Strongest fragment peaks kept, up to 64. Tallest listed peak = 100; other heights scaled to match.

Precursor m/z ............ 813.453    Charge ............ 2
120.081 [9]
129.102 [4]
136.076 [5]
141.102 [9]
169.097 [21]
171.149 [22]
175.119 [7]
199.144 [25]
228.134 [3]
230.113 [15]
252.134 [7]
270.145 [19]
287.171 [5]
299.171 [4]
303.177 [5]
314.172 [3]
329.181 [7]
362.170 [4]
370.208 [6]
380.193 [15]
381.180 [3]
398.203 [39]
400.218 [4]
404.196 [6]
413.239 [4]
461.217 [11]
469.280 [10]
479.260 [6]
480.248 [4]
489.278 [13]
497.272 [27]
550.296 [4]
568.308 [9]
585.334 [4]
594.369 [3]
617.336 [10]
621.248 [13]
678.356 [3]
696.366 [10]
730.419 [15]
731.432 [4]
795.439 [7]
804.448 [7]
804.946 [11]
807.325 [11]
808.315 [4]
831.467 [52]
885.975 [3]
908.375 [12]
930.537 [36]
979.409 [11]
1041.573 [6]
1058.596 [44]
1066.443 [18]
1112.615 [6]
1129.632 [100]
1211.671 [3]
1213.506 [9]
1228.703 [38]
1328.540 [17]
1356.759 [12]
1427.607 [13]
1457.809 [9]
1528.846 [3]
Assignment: PATQVAQVTLQSVQR
Reliability: very strong
PTMs: none
Monoisotopic mass: 1624.8897 Da
Matched intensity: 73%
Source protein: Plectin (PLEC, Q15149)
Location: 636-650
Residues the ladder does not order: S12-V13
Fragment annotation: 141.102 (a2), 169.097 (b2), 175.119 (y1), 228.134 (internal QV), 230.113 (internal TQ), 252.134 (b3-H2O), 270.145 (b3), 299.171 (internal QVA), 303.177 (y2), 329.181 (internal TQV), 370.208 (a4), 380.193 (b4-H2O), 381.180 (b4-NH3), 398.203 (b4), 400.218 (internal ATQV), 469.280 (a5), 479.260 (b5-H2O), 480.248 (b5-NH3), 489.278 (y4), 497.272 (b5), 550.296 (b6-H2O), 568.308 (b6), 617.336 (y5), 678.356 (b7-H2O), 696.366 (b7), 730.419 (y6), 795.439 (b8), 804.448 (precursor-H2O++), 804.946 (precursor-NH3++), 831.467 (y7), 930.537 (y8), 1041.573 (y9-NH3), 1058.596 (y9), 1112.615 (y10-NH3), 1129.632 (y10), 1211.671 (y11-NH3), 1228.703 (y11), 1356.759 (y12), 1457.809 (y13), 1528.846 (y14)

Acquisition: Taxon: Homo sapiens. Sample details: run type: fraction series; strain: MHCC97H; material: cells; health: hepatocellular carcinoma; method: Q Exactive, data-dependent LC-MS/MS; fraction: fraction 13. Method used for fragmentation: HCD.